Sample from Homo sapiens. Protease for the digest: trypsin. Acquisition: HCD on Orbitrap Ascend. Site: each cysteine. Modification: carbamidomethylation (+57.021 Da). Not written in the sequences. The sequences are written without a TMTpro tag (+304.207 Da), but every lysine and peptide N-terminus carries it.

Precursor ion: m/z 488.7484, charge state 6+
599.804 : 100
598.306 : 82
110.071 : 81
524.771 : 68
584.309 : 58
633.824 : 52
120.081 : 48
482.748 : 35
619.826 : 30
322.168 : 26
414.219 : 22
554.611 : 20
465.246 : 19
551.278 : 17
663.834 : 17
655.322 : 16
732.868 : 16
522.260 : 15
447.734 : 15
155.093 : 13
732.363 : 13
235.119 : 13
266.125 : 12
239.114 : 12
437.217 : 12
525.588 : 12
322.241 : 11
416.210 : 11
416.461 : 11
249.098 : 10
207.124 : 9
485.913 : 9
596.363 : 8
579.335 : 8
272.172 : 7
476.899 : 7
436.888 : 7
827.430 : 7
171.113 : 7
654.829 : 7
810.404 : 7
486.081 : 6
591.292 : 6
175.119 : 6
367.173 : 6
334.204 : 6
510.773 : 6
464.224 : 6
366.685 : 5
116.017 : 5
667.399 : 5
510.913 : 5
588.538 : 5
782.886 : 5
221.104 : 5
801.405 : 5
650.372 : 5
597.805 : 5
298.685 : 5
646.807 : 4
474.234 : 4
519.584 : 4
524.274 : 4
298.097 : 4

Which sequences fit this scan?
  CICRPGFAPTHQPHHCAPARPR | 0.99

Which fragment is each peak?
- 175.119: y1
- 272.172: y2
- 596.363: y5
- 298.685: y5++
- 667.399: y6
- 334.204: y6++
- 827.430: y7
- 414.219: y7++
- 482.748: y8++
- 322.168: y8+++
- 551.278: y9++
- 599.804: y10++
- 663.834: y11++
- 732.363: y12++
- 782.886: y13++
- 522.260: y13+++
- 554.611: y14+++
- 465.246: b1
- 447.734: b4++
- 524.771: b6++
- 598.306: b7++
- 633.824: b8++
- 732.868: b10++
- 801.405: b11++
- 579.335: y5-NH3
- 650.372: y6-NH3
- 474.234: y8-NH3++
- 591.292: y10-NH3++
- 485.913: precursor-NH3^6
- 207.124: internal PH-CO
- 221.104: internal TH-H2O
- 235.119: internal PH
- 239.114: internal TH
- 266.125: internal HQ
- 298.097: internal HC
- 367.173: internal THQ
- 464.224: internal PTHQ
- 110.071: imm(H)
- 120.081: imm(F)
- 486.081: precursor-NH3^6 iso1

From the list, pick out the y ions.
y1, y2, y5, y6, y7, y8, y9, y10, y11, y12, y13 and y14.

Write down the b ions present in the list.
b1, b4, b6, b7, b8, b10 and b11.

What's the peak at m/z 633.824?
Ion b8++ is the peak at m/z 633.824: the first 8 residues (CICRPGFA), charge 2+.